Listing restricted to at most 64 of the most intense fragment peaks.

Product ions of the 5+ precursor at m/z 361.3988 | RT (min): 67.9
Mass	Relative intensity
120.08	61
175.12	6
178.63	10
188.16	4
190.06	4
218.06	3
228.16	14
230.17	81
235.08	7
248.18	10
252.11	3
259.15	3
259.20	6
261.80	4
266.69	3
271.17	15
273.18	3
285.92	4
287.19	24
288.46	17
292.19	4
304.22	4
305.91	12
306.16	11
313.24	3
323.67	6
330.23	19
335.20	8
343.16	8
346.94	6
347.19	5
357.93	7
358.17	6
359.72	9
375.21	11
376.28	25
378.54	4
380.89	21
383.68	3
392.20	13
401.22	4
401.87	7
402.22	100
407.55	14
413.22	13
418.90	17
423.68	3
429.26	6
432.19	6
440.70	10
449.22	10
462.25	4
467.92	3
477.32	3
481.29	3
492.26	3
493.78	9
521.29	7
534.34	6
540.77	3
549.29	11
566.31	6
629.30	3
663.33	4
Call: [TMT6plex]-GDFNHERGERK[TMT6plex]
Confidence in the match: 99%
Next best: none
Modifications: a TMT 6/10/11-plex tag on the N-terminus and a TMT 6/10/11-plex tag on K11 | Mass error: -0.7 ppm | Share of listed intensity explained: 56% | From protein: Sodium/potassium-transporting ATPase subunit beta-1 (ATP1B1, P05026) | Residues whose order the peaks leave open: G8-E9
Peak annotations: 120.08 imm F, 230.17 intact tag, 252.11 int NH, 259.20 a1, 266.69 y2^2, 287.19 b1, 292.19 y5^3, 335.20 y6^3, 359.72 y4^2, 376.28 y1, 380.89 y7^3, 402.22 b2, 418.90 y8^3, 429.26 y5-NH3^2, 467.92 y9^3, 493.78 y6-NH3^2, 521.29 a3, 549.29 b3, 663.33 b4

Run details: Sample species: Homo sapiens. The peptides come from proteins digested with trypsin. For these measurements the instrument was Q Exactive and fragmentation was done by HCD.